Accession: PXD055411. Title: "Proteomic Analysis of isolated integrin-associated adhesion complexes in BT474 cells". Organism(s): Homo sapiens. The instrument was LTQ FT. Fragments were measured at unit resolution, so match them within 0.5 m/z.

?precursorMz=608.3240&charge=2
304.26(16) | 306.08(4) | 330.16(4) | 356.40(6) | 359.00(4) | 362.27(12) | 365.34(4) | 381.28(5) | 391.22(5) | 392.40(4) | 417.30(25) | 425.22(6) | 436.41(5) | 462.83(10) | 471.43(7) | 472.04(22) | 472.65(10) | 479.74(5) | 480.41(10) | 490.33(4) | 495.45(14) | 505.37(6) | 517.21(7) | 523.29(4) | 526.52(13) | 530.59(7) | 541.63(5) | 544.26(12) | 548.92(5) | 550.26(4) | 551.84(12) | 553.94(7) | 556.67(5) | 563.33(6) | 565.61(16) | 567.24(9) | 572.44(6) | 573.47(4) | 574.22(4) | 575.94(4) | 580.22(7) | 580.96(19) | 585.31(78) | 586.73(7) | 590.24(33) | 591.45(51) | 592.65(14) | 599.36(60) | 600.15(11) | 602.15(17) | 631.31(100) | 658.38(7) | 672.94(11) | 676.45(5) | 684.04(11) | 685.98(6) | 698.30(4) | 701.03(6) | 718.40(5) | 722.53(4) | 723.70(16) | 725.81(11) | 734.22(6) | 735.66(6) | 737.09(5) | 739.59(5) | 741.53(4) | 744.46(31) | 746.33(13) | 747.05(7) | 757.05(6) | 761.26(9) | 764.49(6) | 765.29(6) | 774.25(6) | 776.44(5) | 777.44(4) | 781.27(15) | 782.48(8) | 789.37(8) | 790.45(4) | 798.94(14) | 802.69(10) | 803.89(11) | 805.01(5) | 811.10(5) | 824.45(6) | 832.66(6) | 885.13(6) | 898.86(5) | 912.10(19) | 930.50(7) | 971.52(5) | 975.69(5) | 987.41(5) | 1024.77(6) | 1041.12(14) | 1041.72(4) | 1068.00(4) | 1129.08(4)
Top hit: [Ammonia-loss]-C[Carbamidomethyl]NTLITLIER
Conf.: high
PTMs: ammonia loss on the N-terminus and carbamidomethylation on C1 | Elemental formula: C52H90N14O17S | Monoisotopic mass: 1214.6329 Da | Backbone bonds with an ion: 5 of 9 | Protein: SWI/SNF-related matrix-associated actin-dependent regulator of chromatin subfamily A member 5 (SMARCA5, O60264) | Residues: 1001-1010 | Protein's organism: Homo sapiens | Observed mass: 1214.633 Da | Order not shown by the fragments: C1-T3, T6-L7, E9-R10
Peaks accounted for: y_2 (304.26); y_3 (417.30); y_5 (631.31); y_6 (744.46); b_3 (359.00); b_4 (472.04); b_5 (585.31); b_5-H2O (567.24); b_7-H2O (781.27); parent-H2O++ (599.36)